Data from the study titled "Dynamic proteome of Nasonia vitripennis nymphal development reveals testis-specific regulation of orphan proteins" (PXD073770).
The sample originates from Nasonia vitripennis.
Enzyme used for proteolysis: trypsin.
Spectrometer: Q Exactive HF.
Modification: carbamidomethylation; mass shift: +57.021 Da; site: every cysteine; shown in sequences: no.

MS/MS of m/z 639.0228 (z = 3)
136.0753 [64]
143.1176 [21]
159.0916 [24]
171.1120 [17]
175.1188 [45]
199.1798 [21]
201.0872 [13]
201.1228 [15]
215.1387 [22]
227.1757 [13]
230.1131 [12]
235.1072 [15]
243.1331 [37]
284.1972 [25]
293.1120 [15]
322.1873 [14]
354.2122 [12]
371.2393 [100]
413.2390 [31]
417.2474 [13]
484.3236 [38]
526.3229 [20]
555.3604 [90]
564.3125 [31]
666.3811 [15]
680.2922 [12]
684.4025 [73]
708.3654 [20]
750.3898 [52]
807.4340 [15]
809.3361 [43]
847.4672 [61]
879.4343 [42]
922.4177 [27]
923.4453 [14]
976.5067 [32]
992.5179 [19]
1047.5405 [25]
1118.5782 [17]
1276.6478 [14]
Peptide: GLIEIISAAAEYEAIPVR
ID confidence: very strong, 99%
Precursor error: +0.2 ppm; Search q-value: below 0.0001; Measured neutral mass: 1914.047 Da
Ions assigned:
175.1188 y1
371.2393 y3
484.3236 y4
555.3604 y5
684.4025 y6
847.4672 y7
976.5067 y8
1047.5405 y9
1118.5782 y10
1276.6478 y12
171.1120 b2
284.1972 b3
413.2390 b4
526.3229 b5
354.2122 y3-NH3
807.4340 y15-H2O++
143.1176 a2
199.1798 int. LI-CO
201.0872 int. AE
201.1228 int. IS
215.1387 int. IE-CO
227.1757 int. LI
230.1131 int. SAA
243.1331 int. IE
293.1120 int. EY
136.0753 Imm-Y
Probable second peptide in the scan: NHEVAEELLEWFLER [z=3] - y3 417.2474, y4 564.3125, y5 750.3898, b7 809.3361, y6 879.4343, y7 992.5179